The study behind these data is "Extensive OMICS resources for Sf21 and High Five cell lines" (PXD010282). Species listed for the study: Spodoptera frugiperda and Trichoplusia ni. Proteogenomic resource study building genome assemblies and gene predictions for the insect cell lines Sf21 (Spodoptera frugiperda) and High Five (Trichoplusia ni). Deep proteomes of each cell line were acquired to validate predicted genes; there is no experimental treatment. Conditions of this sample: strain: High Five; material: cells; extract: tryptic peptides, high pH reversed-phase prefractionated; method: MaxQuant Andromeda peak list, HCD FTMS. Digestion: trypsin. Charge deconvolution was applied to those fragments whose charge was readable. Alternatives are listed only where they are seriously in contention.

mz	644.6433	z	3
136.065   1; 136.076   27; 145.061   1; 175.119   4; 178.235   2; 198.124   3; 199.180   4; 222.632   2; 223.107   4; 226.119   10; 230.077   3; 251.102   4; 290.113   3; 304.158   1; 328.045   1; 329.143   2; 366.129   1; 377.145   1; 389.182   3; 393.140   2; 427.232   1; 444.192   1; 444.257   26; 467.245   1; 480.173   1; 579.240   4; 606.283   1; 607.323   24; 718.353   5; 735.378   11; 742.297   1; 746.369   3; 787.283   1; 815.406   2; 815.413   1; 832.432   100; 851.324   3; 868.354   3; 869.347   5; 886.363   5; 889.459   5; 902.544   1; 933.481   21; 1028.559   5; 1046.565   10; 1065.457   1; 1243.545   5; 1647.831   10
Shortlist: {"GSYSYDNVLTPQYPTAR": 0.99}
PTMs: none | Precursor error: +1.0 ppm | Protein: Protein anon-37Cs-like isoform X1 (LOC113508941, A0A7E5X3Y2) | Protein positions: 418-434 | Species: Trichoplusia ni | Residues the ladder does not order: G1-S2, Y3-N7, P14-A16
Peak identities: immonium Y = 136.076, b2 = 145.061, y1 = 175.119, int. PQ-28 = 198.124, y4^2+ = 222.632, int. SY-28 = 223.107, int. PQ = 226.119, int. DN = 230.077, int. SY = 251.102, b3-18 = 290.113, int. SYD = 366.129, b4-18 = 377.145, int. PQY = 389.182, int. YDN = 393.140, y4-17 = 427.232, y4 = 444.257, y8^2+ = 467.245, int. SYDN = 480.173, y5 = 607.323, y6-17 = 718.353, y6 = 735.378, b7 = 787.283, y7-17 = 815.406, y7 = 832.432, b8-18 = 868.354, b8 = 886.363, y8 = 933.481, y9-18 = 1028.559, y9 = 1046.565